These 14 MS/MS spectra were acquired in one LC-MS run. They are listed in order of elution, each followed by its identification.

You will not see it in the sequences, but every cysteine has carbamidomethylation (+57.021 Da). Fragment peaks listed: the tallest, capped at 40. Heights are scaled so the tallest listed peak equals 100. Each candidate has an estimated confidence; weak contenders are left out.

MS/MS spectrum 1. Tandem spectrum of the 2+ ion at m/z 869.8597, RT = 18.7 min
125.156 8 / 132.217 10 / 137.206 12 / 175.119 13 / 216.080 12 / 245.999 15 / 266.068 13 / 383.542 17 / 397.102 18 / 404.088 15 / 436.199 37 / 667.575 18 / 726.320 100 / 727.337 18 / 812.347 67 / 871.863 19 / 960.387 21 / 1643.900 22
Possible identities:
* DGDLRQCDVEDTCR | 90%
Chemical formula: C65H107N23O29S2; Calculated mass: 1737.7046 Da; Precursor error: +0.1 ppm; Share of listed intensity explained: 55%; Bonds covered: 5 of 13; Residues the ladder does not order: G2-D3, L4-D8, V9-D11, T12-C13
Peaks accounted for:
125.156 8 ? / 132.217 10 ? / 137.206 12 ? / 175.119 13 y1 / 216.080 12 ? / 245.999 15 ? / 266.068 13 ? / 383.542 17 ? / 397.102 18 ? / 404.088 15 ? / 436.199 37 y3 / 667.575 18 ? / 726.320 100 y11²⁺ / 727.337 18 ? / 812.347 67 y13²⁺ / 871.863 19 ? / 960.387 21 b8 / 1643.900 22 ?

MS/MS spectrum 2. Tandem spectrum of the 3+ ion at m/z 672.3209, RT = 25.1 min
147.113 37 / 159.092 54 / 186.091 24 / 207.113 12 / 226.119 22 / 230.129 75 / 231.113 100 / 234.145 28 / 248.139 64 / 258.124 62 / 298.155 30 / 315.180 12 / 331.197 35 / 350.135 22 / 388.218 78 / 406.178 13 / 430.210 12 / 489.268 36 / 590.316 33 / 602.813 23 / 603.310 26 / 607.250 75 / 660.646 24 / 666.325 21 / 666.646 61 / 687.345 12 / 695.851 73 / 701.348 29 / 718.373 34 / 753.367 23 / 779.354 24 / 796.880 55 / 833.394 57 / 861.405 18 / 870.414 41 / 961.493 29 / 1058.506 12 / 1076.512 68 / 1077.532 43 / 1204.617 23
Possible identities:
* QFFSDWKDKDQTTGPSK | 99%
Chemical formula: C90H131N23O30; Calculated mass: 2013.9432 Da; Precursor error: -1.2 ppm; Share of listed intensity explained: 77%; Bonds covered: 15 of 16; Residues the ladder does not order: Q1-F2
Peaks accounted for:
147.113 37 y1 / 159.092 54 Imm-W / 186.091 24 ? / 207.113 12 ? / 226.119 22 ? / 230.129 75 ? / 231.113 100 ? / 234.145 28 y2 / 248.139 64 a2 / 258.124 62 b2-H2O / 298.155 30 ? / 315.180 12 internal WK / 331.197 35 y3 / 350.135 22 internal FSD / 388.218 78 y4 / 406.178 13 b3-NH3 / 430.210 12 internal DWK / 489.268 36 y5 / 590.316 33 y6 / 602.813 23 y11²⁺ / 603.310 26 y11²⁺ M+1 / 607.250 75 b5-H2O / 660.646 24 ? / 666.325 21 parent-H2O³⁺ / 666.646 61 parent-NH3³⁺ / 687.345 12 y12-NH3²⁺ / 695.851 73 y12²⁺ / 701.348 29 y7-NH3 / 718.373 34 y7 / 753.367 23 y13²⁺ / 779.354 24 ? / 796.880 55 y14²⁺ / 833.394 57 y8 / 861.405 18 y15-H2O²⁺ / 870.414 41 y15²⁺ / 961.493 29 y9 / 1058.506 12 y10-H2O / 1076.512 68 y10 / 1077.532 43 ? / 1204.617 23 y11

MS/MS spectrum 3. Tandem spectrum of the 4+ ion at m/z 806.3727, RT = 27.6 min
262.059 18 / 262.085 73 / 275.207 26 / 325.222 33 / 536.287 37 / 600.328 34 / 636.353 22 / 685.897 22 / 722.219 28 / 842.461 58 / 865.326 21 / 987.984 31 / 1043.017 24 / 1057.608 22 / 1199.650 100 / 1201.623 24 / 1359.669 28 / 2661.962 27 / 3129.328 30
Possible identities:
* CTCNADTLSVQCEPVKCPPQEIVTCKK | 90%
Chemical formula: C131H220N38O46S5; Calculated mass: 3221.4647 Da; Precursor error: -0.9 ppm; Share of listed intensity explained: 63%; Bonds covered: 7 of 26; Residues the ladder does not order: C1-T2, C3-D6, T7-E13, P14-K16, P18-V23, T24-C25
Peaks accounted for:
262.059 18 ? / 262.085 73 b2 / 275.207 26 y2 / 325.222 33 internal PVK / 536.287 37 y4 / 600.328 34 y10²⁺ / 636.353 22 ? / 685.897 22 ? / 722.219 28 b6 / 842.461 58 y14²⁺ / 865.326 21 ? / 987.984 31 ? / 1043.017 24 ? / 1057.608 22 ? / 1199.650 100 y10 / 1201.623 24 ? / 1359.669 28 y11 / 2661.962 27 ? / 3129.328 30 ?

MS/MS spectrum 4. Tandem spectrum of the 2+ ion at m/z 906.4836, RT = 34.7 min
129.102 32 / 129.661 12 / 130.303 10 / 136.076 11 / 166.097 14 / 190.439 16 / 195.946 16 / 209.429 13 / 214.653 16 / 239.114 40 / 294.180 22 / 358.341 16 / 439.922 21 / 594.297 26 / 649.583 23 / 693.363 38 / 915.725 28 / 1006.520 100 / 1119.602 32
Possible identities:
* HTQVQVLPGGGETTLFK | 90%
Chemical formula: C81H130N22O25; Calculated mass: 1810.9577 Da; Precursor error: -2.8 ppm; Share of listed intensity explained: 60%; Bonds covered: 5 of 16; Residues the ladder does not order: H1-T2, Q3-Q5, P8-L15, F16-K17
Peaks accounted for:
129.102 32 y1-H2O / 129.661 12 ? / 130.303 10 ? / 136.076 11 ? / 166.097 14 ? / 190.439 16 ? / 195.946 16 ? / 209.429 13 ? / 214.653 16 ? / 239.114 40 b2 / 294.180 22 y2 / 358.341 16 ? / 439.922 21 ? / 594.297 26 b5 / 649.583 23 ? / 693.363 38 b6 / 915.725 28 ? / 1006.520 100 y10 / 1119.602 32 y11

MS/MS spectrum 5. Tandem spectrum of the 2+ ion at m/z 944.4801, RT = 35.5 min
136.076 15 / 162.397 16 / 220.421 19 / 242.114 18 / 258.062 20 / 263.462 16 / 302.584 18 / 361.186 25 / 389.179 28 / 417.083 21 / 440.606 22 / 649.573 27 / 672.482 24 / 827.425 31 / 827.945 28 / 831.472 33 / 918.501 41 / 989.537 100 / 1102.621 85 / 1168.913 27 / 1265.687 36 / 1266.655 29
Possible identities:
* YAPSGFYIASGDVSGKIR | 90%
Chemical formula: C86H130N22O26; Calculated mass: 1886.9527 Da; Precursor error: -3.7 ppm; Share of listed intensity explained: 57%; Bonds covered: 6 of 17; Residues the ladder does not order: Y1-A2, P3-F6, G11-R18
Peaks accounted for:
136.076 15 Imm-Y / 162.397 16 ? / 220.421 19 ? / 242.114 18 internal PSG / 258.062 20 ? / 263.462 16 ? / 302.584 18 ? / 361.186 25 ? / 389.179 28 internal PSGF / 417.083 21 ? / 440.606 22 ? / 649.573 27 ? / 672.482 24 ? / 827.425 31 y16²⁺ / 827.945 28 ? / 831.472 33 y8 / 918.501 41 y9 / 989.537 100 y10 / 1102.621 85 y11 / 1168.913 27 ? / 1265.687 36 y12 / 1266.655 29 ?

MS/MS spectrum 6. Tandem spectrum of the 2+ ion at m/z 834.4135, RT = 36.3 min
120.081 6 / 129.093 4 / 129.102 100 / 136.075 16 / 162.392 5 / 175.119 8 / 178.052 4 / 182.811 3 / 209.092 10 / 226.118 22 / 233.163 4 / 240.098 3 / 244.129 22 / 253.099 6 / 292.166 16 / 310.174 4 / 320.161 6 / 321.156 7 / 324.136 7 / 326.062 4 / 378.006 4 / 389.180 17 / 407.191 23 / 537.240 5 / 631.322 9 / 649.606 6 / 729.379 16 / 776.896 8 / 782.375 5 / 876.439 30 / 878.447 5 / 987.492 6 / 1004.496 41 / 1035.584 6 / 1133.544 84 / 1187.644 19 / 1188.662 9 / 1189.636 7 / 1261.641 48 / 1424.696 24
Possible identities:
* DKYKEQFMFLYR | 99%
Chemical formula: C79H114N18O20S; Calculated mass: 1666.8177 Da; Precursor error: -3.2 ppm; Share of listed intensity explained: 63%; Bonds covered: 8 of 11; Residues the ladder does not order: M8-Y11
Peaks accounted for:
120.081 6 Imm-F / 129.093 4 ? / 129.102 100 ? / 136.075 16 Imm-Y / 162.392 5 ? / 175.119 8 y1 / 178.052 4 ? / 182.811 3 ? / 209.092 10 ? / 226.118 22 b2-H2O / 233.163 4 ? / 240.098 3 ? / 244.129 22 b2 / 253.099 6 ? / 292.166 16 internal KY / 310.174 4 ? / 320.161 6 ? / 321.156 7 y2-NH3 / 324.136 7 ? / 326.062 4 ? / 378.006 4 ? / 389.180 17 b3-H2O / 407.191 23 b3 / 537.240 5 ? / 631.322 9 y9²⁺ / 649.606 6 ? / 729.379 16 y5 / 776.896 8 y11²⁺ / 782.375 5 ? / 876.439 30 y6 / 878.447 5 ? / 987.492 6 ? / 1004.496 41 y7 / 1035.584 6 ? / 1133.544 84 y8 / 1187.644 19 ? / 1188.662 9 ? / 1189.636 7 ? / 1261.641 48 y9 / 1424.696 24 y10

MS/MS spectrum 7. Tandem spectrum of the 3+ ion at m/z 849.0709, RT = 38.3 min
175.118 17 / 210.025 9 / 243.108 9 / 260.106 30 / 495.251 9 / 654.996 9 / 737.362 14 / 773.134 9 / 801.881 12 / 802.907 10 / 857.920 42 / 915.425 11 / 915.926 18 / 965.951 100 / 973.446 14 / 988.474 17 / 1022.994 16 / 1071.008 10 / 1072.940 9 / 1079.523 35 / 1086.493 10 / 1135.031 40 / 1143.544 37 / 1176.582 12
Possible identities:
* MQQNITDLEQQLDEEEAARQR | 90%
Chemical formula: C102H169N33O41S; Calculated mass: 2544.1874 Da; Precursor error: +1.3 ppm; Share of listed intensity explained: 75%; Bonds covered: 7 of 20; Residues the ladder does not order: M1-Q2, N4-I5, L8-D13, E14-Q20
Peaks accounted for:
175.118 17 y1 / 210.025 9 ? / 243.108 9 internal QN / 260.106 30 b2 / 495.251 9 ? / 654.996 9 ? / 737.362 14 ? / 773.134 9 ? / 801.881 12 ? / 802.907 10 ? / 857.920 42 y14²⁺ / 915.425 11 y15²⁺ / 915.926 18 y15²⁺ M+1 / 965.951 100 y16²⁺ / 973.446 14 ? / 988.474 17 y8 / 1022.994 16 ? / 1071.008 10 y18-NH3²⁺ / 1072.940 9 ? / 1079.523 35 y18²⁺ / 1086.493 10 y9-NH3 / 1135.031 40 y19-NH3²⁺ / 1143.544 37 y19²⁺ / 1176.582 12 ?

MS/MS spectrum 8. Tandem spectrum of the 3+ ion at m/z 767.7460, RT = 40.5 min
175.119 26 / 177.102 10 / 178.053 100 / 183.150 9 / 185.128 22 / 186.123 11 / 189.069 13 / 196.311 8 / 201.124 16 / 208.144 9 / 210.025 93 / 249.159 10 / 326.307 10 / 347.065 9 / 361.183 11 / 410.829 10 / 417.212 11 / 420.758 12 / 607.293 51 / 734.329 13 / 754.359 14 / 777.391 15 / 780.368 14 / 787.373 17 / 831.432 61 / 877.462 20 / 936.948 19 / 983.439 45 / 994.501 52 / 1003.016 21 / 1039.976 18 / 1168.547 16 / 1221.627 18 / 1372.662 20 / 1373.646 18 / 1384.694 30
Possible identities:
* AILSYIAGKYNLYGNDLKER | 90%
Chemical formula: C105H165N27O31; Calculated mass: 2300.2165 Da; Precursor error: -0.1 ppm; Share of listed intensity explained: 27%; Bonds covered: 7 of 19; Residues the ladder does not order: A1-I2, L3-Y5, I6-K9, N11-L12, G14-E19
Peaks accounted for:
175.119 26 y1 / 177.102 10 ? / 178.053 100 ? / 183.150 9 ? / 185.128 22 b2 / 186.123 11 ? / 189.069 13 ? / 196.311 8 ? / 201.124 16 ? / 208.144 9 ? / 210.025 93 ? / 249.159 10 ? / 326.307 10 ? / 347.065 9 ? / 361.183 11 ? / 410.829 10 ? / 417.212 11 ? / 420.758 12 ? / 607.293 51 ? / 734.329 13 ? / 754.359 14 ? / 777.391 15 ? / 780.368 14 ? / 787.373 17 ? / 831.432 61 y7 / 877.462 20 y15²⁺ / 936.948 19 ? / 983.439 45 ? / 994.501 52 y8 / 1003.016 21 ? / 1039.976 18 ? / 1168.547 16 ? / 1221.627 18 y10 / 1372.662 20 ? / 1373.646 18 ? / 1384.694 30 y11

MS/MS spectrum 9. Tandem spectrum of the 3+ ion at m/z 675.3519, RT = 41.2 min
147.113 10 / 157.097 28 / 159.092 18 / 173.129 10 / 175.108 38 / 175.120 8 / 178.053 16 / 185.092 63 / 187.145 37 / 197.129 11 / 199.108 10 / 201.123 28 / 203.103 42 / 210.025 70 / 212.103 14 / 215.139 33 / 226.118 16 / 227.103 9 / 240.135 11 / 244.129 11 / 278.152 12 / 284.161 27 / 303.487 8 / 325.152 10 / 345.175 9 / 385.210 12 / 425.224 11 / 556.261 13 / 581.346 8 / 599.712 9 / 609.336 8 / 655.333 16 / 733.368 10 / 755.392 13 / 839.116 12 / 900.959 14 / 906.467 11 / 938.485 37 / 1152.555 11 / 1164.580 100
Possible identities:
* TTVTITDKPEPSVVMFMK | 90%
Chemical formula: C90H150N20O28S2; Calculated mass: 2023.0370 Da; Precursor error: -1.5 ppm; Share of listed intensity explained: 65%; Bonds covered: 8 of 17; Residues the ladder does not order: V3-K8, P9-E10, P11-V13
Peaks accounted for:
147.113 10 y1 / 157.097 28 ? / 159.092 18 ? / 173.129 10 internal TV-CO / 175.108 38 a2 / 175.120 8 ? / 178.053 16 ? / 185.092 63 b2-H2O / 187.145 37 internal TI-CO / 197.129 11 internal TI-H2O / 199.108 10 internal PE-CO / 201.123 28 internal TV / 203.103 42 b2 / 210.025 70 ? / 212.103 14 ? / 215.139 33 internal TI / 226.118 16 ? / 227.103 9 internal PE / 240.135 11 ? / 244.129 11 internal DK / 278.152 12 y2 / 284.161 27 b3-H2O / 303.487 8 ? / 325.152 10 ? / 345.175 9 internal TDK / 385.210 12 b4-H2O / 425.224 11 y3 / 556.261 13 y4 / 581.346 8 ? / 599.712 9 ? / 609.336 8 ? / 655.333 16 y5 / 733.368 10 ? / 755.392 13 ? / 839.116 12 ? / 900.959 14 ? / 906.467 11 ? / 938.485 37 y8 / 1152.555 11 ? / 1164.580 100 y10

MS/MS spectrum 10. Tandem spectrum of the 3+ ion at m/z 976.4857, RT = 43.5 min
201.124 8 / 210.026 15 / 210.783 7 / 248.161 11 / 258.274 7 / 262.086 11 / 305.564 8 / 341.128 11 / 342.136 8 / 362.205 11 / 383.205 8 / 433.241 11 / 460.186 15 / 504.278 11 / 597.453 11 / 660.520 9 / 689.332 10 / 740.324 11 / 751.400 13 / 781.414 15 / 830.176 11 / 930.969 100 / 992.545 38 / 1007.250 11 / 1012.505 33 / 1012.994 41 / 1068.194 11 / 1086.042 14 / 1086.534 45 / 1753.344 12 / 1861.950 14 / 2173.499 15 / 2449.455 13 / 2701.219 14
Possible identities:
* AIPTCTLFYPSDGVSTERSVELAANTK | 90%
Chemical formula: C127H203N33O44S; Calculated mass: 2926.4382 Da; Precursor error: -1.0 ppm; Share of listed intensity explained: 38%; Bonds covered: 8 of 26; Residues the ladder does not order: A1-L7, P10-D12, G13-L22, T26-K27
Peaks accounted for:
201.124 8 ? / 210.026 15 ? / 210.783 7 ? / 248.161 11 y2 / 258.274 7 ? / 262.086 11 ? / 305.564 8 ? / 341.128 11 ? / 342.136 8 ? / 362.205 11 y3 / 383.205 8 ? / 433.241 11 y4 / 460.186 15 internal PTCT / 504.278 11 y5 / 597.453 11 ? / 660.520 9 ? / 689.332 10 ? / 740.324 11 ? / 751.400 13 ? / 781.414 15 y15²⁺ / 830.176 11 ? / 930.969 100 y18²⁺ / 992.545 38 ? / 1007.250 11 ? / 1012.505 33 y19²⁺ / 1012.994 41 ? / 1068.194 11 ? / 1086.042 14 y20²⁺ / 1086.534 45 ? / 1753.344 12 ? / 1861.950 14 ? / 2173.499 15 ? / 2449.455 13 ? / 2701.219 14 ?

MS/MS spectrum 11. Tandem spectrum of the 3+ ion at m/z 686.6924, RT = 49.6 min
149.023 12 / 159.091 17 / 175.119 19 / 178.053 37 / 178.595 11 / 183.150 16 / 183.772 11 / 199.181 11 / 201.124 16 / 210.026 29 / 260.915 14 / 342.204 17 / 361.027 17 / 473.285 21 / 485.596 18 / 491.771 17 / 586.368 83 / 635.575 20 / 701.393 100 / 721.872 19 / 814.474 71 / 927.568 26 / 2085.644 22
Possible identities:
* ACKGLGTDEQAIIDILANR | 90%
Chemical formula: C86H148N26O30S; Calculated mass: 2057.0575 Da; Precursor error: -1.1 ppm; Share of listed intensity explained: 54%; Bonds covered: 6 of 18; Residues the ladder does not order: A1-A11, L16-N18
Peaks accounted for:
149.023 12 ? / 159.091 17 ? / 175.119 19 y1 / 178.053 37 ? / 178.595 11 ? / 183.150 16 ? / 183.772 11 ? / 199.181 11 ? / 201.124 16 ? / 210.026 29 ? / 260.915 14 ? / 342.204 17 internal IID / 361.027 17 ? / 473.285 21 y4 / 485.596 18 ? / 491.771 17 ? / 586.368 83 y5 / 635.575 20 ? / 701.393 100 y6 / 721.872 19 ? / 814.474 71 y7 / 927.568 26 y8 / 2085.644 22 ?

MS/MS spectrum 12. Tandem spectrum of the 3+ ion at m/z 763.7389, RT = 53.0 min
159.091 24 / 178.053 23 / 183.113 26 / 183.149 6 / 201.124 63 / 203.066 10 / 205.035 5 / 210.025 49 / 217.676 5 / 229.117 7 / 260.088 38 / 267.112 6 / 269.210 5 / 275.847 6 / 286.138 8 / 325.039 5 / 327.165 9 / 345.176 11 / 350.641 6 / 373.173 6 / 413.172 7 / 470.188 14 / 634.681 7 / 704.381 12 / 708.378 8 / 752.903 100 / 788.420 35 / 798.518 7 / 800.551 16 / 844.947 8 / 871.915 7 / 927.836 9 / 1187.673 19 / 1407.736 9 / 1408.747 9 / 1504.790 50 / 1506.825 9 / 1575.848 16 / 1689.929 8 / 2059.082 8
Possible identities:
* EVSDGIIAPGYEEEALRILSK | 90%
Chemical formula: C101H165N25O35; Calculated mass: 2288.1900 Da; Precursor error: +2.1 ppm; Share of listed intensity explained: 62%; Bonds covered: 6 of 20; Residues the ladder does not order: E1-V2, S3-I7, G10-Y11, A15-K21
Peaks accounted for:
159.091 24 ? / 178.053 23 ? / 183.113 26 ? / 183.149 6 ? / 201.124 63 a2 / 203.066 10 internal SD / 205.035 5 ? / 210.025 49 ? / 217.676 5 ? / 229.117 7 b2 / 260.088 38 internal SDG / 267.112 6 ? / 269.210 5 ? / 275.847 6 ? / 286.138 8 internal DGI / 325.039 5 ? / 327.165 9 ? / 345.176 11 ? / 350.641 6 ? / 373.173 6 internal SDGI / 413.172 7 b4-H2O / 470.188 14 b5-H2O / 634.681 7 ? / 704.381 12 y12²⁺ / 708.378 8 ? / 752.903 100 y13²⁺ / 788.420 35 y14²⁺ / 798.518 7 ? / 800.551 16 y7 / 844.947 8 ? / 871.915 7 ? / 927.836 9 ? / 1187.673 19 y10 / 1407.736 9 y12 / 1408.747 9 y12 M+1 / 1504.790 50 y13 / 1506.825 9 ? / 1575.848 16 y14 / 1689.929 8 ? / 2059.082 8 ?

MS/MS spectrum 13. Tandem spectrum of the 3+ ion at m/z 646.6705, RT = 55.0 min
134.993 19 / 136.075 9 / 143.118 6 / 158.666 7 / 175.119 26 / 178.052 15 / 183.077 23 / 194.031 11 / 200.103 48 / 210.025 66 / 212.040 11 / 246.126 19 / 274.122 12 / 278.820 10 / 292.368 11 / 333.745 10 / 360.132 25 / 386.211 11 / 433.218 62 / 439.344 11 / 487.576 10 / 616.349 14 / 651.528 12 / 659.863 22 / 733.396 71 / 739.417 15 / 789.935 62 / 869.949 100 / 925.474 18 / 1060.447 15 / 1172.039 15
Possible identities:
* AQCLFSLAETLELMRR | 90%
Chemical formula: C83H140N24O25S2; Calculated mass: 1936.9863 Da; Precursor error: +1.7 ppm; Share of listed intensity explained: 58%; Bonds covered: 6 of 15; Residues the ladder does not order: A1-Q2, L7-R15
Peaks accounted for:
134.993 19 ? / 136.075 9 ? / 143.118 6 ? / 158.666 7 ? / 175.119 26 y1 / 178.052 15 ? / 183.077 23 b2-NH3 / 194.031 11 ? / 200.103 48 b2 / 210.025 66 ? / 212.040 11 ? / 246.126 19 internal CL-CO / 274.122 12 internal CL / 278.820 10 ? / 292.368 11 ? / 333.745 10 ? / 360.132 25 b3 / 386.211 11 ? / 433.218 62 ? / 439.344 11 ? / 487.576 10 ? / 616.349 14 y10²⁺ / 651.528 12 ? / 659.863 22 y11²⁺ / 733.396 71 y12²⁺ / 739.417 15 ? / 789.935 62 y13²⁺ / 869.949 100 y14²⁺ / 925.474 18 y15-NH3²⁺ / 1060.447 15 ? / 1172.039 15 ?

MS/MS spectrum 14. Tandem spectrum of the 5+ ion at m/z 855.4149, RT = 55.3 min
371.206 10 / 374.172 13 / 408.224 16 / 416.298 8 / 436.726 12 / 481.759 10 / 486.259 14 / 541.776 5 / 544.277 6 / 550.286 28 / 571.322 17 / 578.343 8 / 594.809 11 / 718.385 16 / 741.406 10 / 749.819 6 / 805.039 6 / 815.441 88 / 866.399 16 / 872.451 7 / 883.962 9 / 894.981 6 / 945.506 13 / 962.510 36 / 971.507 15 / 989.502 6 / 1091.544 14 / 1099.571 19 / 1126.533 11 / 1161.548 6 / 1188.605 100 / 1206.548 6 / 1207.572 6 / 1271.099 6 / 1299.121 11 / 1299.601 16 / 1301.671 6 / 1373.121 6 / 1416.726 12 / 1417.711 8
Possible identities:
* AGLKAHYMVQPLAFHTPDCNCQGFIDLPEFPFGLEPR | 90%
Chemical formula: C195H286N50O53S3; Calculated mass: 4272.0383 Da; Precursor error: -0.1 ppm; Share of listed intensity explained: 84%; Bonds covered: 17 of 36; Residues the ladder does not order: A1-H6, P11-D18, C19-N20, Q22-G23, F24-I25, G33-R37
Peaks accounted for:
371.206 10 b7²⁺ / 374.172 13 internal PEF / 408.224 16 y7²⁺ / 416.298 8 ? / 436.726 12 b8²⁺ / 481.759 10 y8²⁺ / 486.259 14 b9²⁺ / 541.776 5 b10-NH3²⁺ / 544.277 6 internal PFGLE / 550.286 28 b10²⁺ / 571.322 17 y5 / 578.343 8 b6 / 594.809 11 y10²⁺ / 718.385 16 y6 / 741.406 10 b7 / 749.819 6 ? / 805.039 6 ? / 815.441 88 y7 / 866.399 16 b23³⁺ / 872.451 7 b8 / 883.962 9 ? / 894.981 6 ? / 945.506 13 ? / 962.510 36 y8 / 971.507 15 b9 / 989.502 6 b18²⁺ / 1091.544 14 y9 / 1099.571 19 b10 / 1126.533 11 b20²⁺ / 1161.548 6 ? / 1188.605 100 y10 / 1206.548 6 b21²⁺ / 1207.572 6 ? / 1271.099 6 ? / 1299.121 11 b23²⁺ / 1299.601 16 ? / 1301.671 6 y11 / 1373.121 6 ? / 1416.726 12 y12 / 1417.711 8 ?

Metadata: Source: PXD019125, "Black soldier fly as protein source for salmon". This sample is of Salmo salar origin. Skin mucus soluble protein (20 µg in PBS, pH 8 with ammonium bicarbonate) digested with trypsin overnight; nanoLC (Ultimate 3000) coupled to Q Exactive LC-MS/MS; MaxQuant label-free (MaxLFQ) quantification against salmon proteome. The digest was prepared with trypsin. Tandem mass spectra were obtained on Q Exactive by means of HCD fragmentation.